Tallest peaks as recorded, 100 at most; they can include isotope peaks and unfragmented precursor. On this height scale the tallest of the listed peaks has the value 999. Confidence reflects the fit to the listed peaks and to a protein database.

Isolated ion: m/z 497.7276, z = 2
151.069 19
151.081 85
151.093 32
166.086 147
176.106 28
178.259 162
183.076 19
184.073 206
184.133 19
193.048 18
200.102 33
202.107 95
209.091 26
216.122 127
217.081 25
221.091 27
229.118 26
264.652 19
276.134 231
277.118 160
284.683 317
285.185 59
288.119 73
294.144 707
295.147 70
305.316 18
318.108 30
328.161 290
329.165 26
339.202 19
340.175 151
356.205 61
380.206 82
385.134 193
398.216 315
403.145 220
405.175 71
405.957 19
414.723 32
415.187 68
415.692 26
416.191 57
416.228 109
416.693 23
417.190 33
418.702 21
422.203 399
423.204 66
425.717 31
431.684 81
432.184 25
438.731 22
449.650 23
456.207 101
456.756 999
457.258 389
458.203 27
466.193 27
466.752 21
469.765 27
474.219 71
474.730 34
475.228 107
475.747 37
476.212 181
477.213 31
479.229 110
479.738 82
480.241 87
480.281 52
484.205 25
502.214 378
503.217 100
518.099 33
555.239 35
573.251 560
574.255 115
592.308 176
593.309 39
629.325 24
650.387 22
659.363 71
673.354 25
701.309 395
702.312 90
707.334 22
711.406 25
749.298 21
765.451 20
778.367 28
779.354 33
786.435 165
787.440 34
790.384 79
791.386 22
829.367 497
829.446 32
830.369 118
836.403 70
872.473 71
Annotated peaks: 166.086 y1, 200.102 internal AQ, 217.081 b2, 276.134 y2-H2O, 277.118 y2-NH3, 288.119 b3, 294.144 y2, 295.147 y2 iso1, 328.161 internal AQQ, 329.165 internal AQQ iso1, 385.134 b4-H2O, 403.145 b4, 405.175 y3-NH3, 422.203 y3, 423.204 y3 iso1, 474.219 a5, 475.228 y4-H2O, 476.212 y4-NH3, 477.213 y4-NH3 iso1, 484.205 b5-H2O, 502.214 b5, 503.217 b5 iso1, 555.239 b6-H2O, 573.251 b6, 574.255 b6 iso1, 592.308 y5, 593.309 y5 iso1, 701.309 b7, 702.312 b7 iso1, 707.334 y6, 778.367 y7, 829.367 b8, 830.369 b8 iso1
Putative peptide: SEADVAQQF
Posterior probability: 99%
Modifications: none
Intensity explained: 52%
Backbone bonds with an ion: 7 of 8
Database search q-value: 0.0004
Protein match: Gamma-tubulin complex component 3 (TUBGCP3, Q96CW5)
Protein positions: 24-32
Precursor neutral mass: 993.441 Da

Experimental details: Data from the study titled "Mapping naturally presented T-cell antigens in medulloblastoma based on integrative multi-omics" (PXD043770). Sample: Homo sapiens. The peptides under study were measured in the absence of a protease digestion step. Instrument: Orbitrap Fusion Lumos; fragmentation: CID.